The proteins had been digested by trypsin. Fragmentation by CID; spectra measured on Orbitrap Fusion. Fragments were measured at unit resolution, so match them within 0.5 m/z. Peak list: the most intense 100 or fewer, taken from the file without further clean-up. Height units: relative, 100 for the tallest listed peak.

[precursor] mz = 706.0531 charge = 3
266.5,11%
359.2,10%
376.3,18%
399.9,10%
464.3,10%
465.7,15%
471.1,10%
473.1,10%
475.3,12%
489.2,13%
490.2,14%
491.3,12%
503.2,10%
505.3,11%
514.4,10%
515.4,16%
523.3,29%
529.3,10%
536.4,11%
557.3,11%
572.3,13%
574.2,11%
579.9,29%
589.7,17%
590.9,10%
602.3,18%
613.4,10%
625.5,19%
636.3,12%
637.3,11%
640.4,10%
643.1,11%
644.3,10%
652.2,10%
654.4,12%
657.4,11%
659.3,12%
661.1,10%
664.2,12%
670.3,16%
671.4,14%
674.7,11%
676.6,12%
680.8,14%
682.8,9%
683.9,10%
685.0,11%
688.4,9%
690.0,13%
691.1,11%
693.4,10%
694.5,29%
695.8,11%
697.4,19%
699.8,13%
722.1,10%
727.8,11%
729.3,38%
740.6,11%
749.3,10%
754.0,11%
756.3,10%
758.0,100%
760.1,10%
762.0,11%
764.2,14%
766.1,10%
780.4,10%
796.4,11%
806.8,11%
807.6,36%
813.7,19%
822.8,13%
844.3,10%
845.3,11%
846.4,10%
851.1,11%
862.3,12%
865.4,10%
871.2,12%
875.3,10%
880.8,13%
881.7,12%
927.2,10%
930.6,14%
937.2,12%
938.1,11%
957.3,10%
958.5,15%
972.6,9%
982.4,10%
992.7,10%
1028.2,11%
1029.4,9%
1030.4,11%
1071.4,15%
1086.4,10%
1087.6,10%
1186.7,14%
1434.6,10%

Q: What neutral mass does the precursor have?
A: Neutral mass: 2115.137 Da; formula: (m/z − 1.00728) × 3.

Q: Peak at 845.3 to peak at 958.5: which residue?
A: It works out to 113.2, which fits leucine or isoleucine (L/I) (residue mass 113.1).

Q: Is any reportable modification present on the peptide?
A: Yes, the peptide is modified: a TMT 6/10/11-plex tag on K17.

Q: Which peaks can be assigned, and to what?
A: y1 +K[TMT6plex] = 376.3, y6 = 930.6, y8^2 +ID = 579.9, y9^2 +L = 636.3, y11^2 +GE = 729.3, y12^2 +G = 758.0, y13^2 +V = 807.6, y14^2 +F = 880.8, b4 = 503.2, b5 +V = 602.3, b6 +G = 659.3, b8 +GE = 845.3, b9 +L = 958.5, b10^2 +I = 536.4, b11 +D = 1186.7, b16^2 = 871.2

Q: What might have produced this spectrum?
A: {"IELFVGGELIDPADDRK[TMT6plex]": 0.99}

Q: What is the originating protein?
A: Ubiquitin carboxyl-terminal hydrolase 9X (USP9X, Q93008), residues 932 to 948.

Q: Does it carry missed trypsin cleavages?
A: 1 skipped, after R16.

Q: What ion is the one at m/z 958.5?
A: m/z 958.5 is assigned as b9, that is, the first 9 residues (IELFVGGEL), charge 1+.